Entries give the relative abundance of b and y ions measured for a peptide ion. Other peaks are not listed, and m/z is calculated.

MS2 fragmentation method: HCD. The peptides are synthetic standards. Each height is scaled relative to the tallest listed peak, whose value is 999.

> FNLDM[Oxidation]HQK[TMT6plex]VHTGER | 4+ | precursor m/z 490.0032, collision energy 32
175.119 240 y1
262.119 380 b2
300.148 40 y5^2+
304.162 20 y2
361.183 90 y3
375.203 20 b3
440.916 240 y9^3+
453.574 20 b9^3+
462.231 250 y4
489.928 999 y10^3+
528.270 340 y11^3+
565.965 799 y12^3+
592.341 310 y8^2+
599.290 400 y5
603.979 589 y13^3+
660.870 220 y9^2+
698.358 140 y6
734.388 60 y10^2+
791.901 100 y11^2+

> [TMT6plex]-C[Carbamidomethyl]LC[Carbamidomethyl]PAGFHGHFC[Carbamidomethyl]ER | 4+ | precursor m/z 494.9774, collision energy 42
175.119 180 y1
304.162 30 y2
374.663 30 y5^2+
390.201 999 b1
403.174 30 y6^2+
464.192 70 y3
471.704 120 y7^2+
503.285 300 b2
573.749 20 y9^2+
609.267 40 y10^2+
611.261 110 y4
657.793 10 y11^2+
663.316 70 b3
748.320 90 y5
805.341 230 y6
942.400 50 y7
1146.490 10 y9

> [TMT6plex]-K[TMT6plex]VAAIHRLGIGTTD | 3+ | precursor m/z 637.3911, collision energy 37
134.045 270 y1
235.092 689 y2
294.218 879 b1^2+
343.752 559 b2^2+
379.270 999 b3^2+
414.789 879 b4^2+
471.331 559 b5^2+
539.860 589 b6^2+
587.428 200 b1
617.911 150 b7^2+
702.964 200 b9^2+
757.534 130 b3
759.506 100 b10^2+
788.017 190 b11^2+
828.571 230 b4
832.452 210 y8
941.655 130 b5
969.511 350 y9
1082.595 250 y10
1153.632 190 y11
1224.670 270 y12
1323.738 170 y13

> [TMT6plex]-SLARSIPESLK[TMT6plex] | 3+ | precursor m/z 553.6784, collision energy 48
317.202 599 b1
329.216 839 b4^2+
372.732 310 b5^2+
376.276 999 y1
401.747 40 y5^2+
429.274 90 b6^2+
430.286 829 b2
458.289 20 y6^2+
477.800 40 b7^2+
489.360 280 y2
501.323 609 b3
542.322 190 b8^2+
576.392 569 y3
585.838 80 b9^2+
657.424 70 b4
705.434 230 y4
744.457 70 b5
802.487 440 y5
857.541 30 b6
915.571 20 y6
1002.603 20 y7
1083.636 40 b8
1170.668 20 b9

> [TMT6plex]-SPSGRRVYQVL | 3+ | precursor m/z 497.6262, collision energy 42
132.102 390 y1
231.170 140 y2
317.202 500 b1
357.708 90 b5^2+
414.255 20 b2
435.759 130 b6^2+
485.293 40 b7^2+
501.287 80 b3
522.292 20 y4
539.312 60 y9^2+
558.308 999 b4
566.825 979 b8^2+
587.838 180 y10^2+
630.854 190 b9^2+
714.410 30 b5
777.462 30 y6

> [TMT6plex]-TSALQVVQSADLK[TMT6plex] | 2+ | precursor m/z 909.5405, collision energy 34
331.218 260 b1
376.276 509 y1
418.250 330 b2
489.287 639 b3
489.360 909 y2
602.371 529 b4
604.387 210 y3
675.424 140 y4
730.430 999 b5
744.435 20 y12^2+
762.456 280 y5
829.498 599 b6
890.514 210 y6
928.567 270 b7
989.583 320 y7
1056.625 140 b8
1088.651 150 y8
1143.657 50 b9
1214.694 40 b10
1216.710 90 y9
1329.721 210 b11
1400.831 30 y11
1442.805 20 b12
1487.863 40 y12

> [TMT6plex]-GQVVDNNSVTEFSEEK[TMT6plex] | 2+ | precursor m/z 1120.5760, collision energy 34
287.192 189 b1
376.276 675 y1
415.250 675 b2
505.318 432 y2
514.319 729 b3
613.387 486 b4
634.361 162 y3
721.393 405 y4
728.414 999 b5
842.457 162 b6
868.461 351 y5
956.500 189 b7
997.504 162 y6
1043.532 189 b8
1098.552 459 y7
1142.600 189 b9
1197.620 108 y8
1243.648 81 b10
1284.652 135 y9
1372.691 108 b11
1398.695 108 y10
1512.738 216 y11
1519.759 54 b12
1627.765 108 y12
1726.833 54 y13

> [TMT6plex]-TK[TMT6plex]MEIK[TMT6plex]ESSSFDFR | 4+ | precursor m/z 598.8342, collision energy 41
175.119 180 y1
322.187 999 y2
344.742 30 b2^2+
410.262 30 b3^2+
473.638 20 b6^3+
474.783 130 b4^2+
516.653 40 b7^3+
531.325 30 b5^2+
545.663 30 b8^3+
574.674 30 b9^3+
603.685 50 b10^3+
652.707 10 b11^3+
671.315 20 y5
691.050 180 b12^3+
722.885 10 y10^2+
740.073 20 b13^3+
758.347 20 y6
787.407 10 y11^2+
845.379 50 y7
974.421 30 y8
1061.643 10 b5

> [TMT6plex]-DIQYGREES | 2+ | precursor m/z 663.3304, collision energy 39
106.050 120 y1
235.092 20 y2
345.197 999 b1
458.281 450 b2
481.766 360 b6^2+
520.236 40 y4
546.288 150 b7^2+
577.258 150 y5
586.340 879 b3
610.809 260 b8^2+
740.321 190 y6
749.403 240 b4
806.425 210 b5
868.380 110 y7
981.464 679 y8

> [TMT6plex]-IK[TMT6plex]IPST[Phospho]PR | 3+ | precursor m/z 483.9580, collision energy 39
175.119 310 y1
272.172 999 y2
343.254 60 b1
350.760 260 b2^2+
407.302 390 b3^2+
455.828 30 b4^2+
499.344 80 b5^2+
700.512 20 b2
813.596 20 b3

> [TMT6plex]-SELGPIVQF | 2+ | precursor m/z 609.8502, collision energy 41
166.086 110 y1
294.145 10 y2
317.202 50 b1
446.245 270 b2
559.329 180 b3
616.350 999 b4
713.403 180 b5
826.487 340 b6
925.556 30 b7